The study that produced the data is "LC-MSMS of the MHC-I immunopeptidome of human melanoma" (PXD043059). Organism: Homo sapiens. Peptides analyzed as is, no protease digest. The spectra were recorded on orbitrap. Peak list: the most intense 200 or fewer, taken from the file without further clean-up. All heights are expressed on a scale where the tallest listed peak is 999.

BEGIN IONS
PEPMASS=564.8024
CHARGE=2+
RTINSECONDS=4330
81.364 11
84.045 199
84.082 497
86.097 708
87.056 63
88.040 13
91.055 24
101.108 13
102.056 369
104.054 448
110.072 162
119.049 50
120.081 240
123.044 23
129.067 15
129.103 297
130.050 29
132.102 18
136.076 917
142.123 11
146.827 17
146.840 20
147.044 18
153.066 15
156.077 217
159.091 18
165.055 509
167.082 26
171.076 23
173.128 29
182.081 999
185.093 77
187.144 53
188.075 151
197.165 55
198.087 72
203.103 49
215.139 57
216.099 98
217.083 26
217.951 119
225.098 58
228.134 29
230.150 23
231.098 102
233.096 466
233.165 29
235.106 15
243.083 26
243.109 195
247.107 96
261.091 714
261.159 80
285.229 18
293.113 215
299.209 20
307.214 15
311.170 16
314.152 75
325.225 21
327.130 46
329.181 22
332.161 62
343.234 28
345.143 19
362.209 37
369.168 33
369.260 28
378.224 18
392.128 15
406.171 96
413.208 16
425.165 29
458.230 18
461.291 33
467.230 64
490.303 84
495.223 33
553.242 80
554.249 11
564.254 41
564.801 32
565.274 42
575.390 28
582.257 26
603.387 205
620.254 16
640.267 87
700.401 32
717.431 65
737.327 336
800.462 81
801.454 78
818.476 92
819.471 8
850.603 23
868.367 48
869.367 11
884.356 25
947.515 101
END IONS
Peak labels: y1 = 182.081 | b2 = 230.150 | b3 = 343.234 | b4 = 490.303 | b5 = 603.387 | b6 = 717.431 | b7 = 818.476 | b8 = 947.515 | y2-H2O = 293.113 | b3-H2O = 325.225 | b6-NH3 = 700.401 | b7-H2O = 800.462 | b7-NH3 = 801.454 | a1 = 101.108 | a5 = 575.390 | precursor++ = 564.801 | internal LNT-H2O = 311.170 | internal NTE-H2O = 327.130 | internal LNT = 329.181 | internal NTE = 345.143 | internal TLF = 362.209 | immonium E-H2O = 84.045 | immonium K-NH3 = 84.082 | immonium L/I = 86.097 | immonium N = 87.056 | immonium E = 102.056 | immonium F = 120.081 | immonium Y = 136.076
Proposed sequence: KTLFLNTEY, high
Formula: C53H81N11O16; Precursor mass error: +3.5 ppm; Bond coverage: 7 of 8; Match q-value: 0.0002; From protein: Transmembrane protein 234 (TMEM234, Q8WY98); Location: 49-57; Organism: Homo sapiens; Measured neutral mass: 1127.590 Da; Stretches of unproven order: K1-T2
Apparently also in the isolation window: MEMPSFYSH, 2+, precursor 564.73. Ions: y1 = 156.077 | y2 = 243.109 | b2 = 261.091 | b3 = 392.128 | y3 = 406.171 | y4 = 553.242 | y6 = 737.327 | y7 = 868.367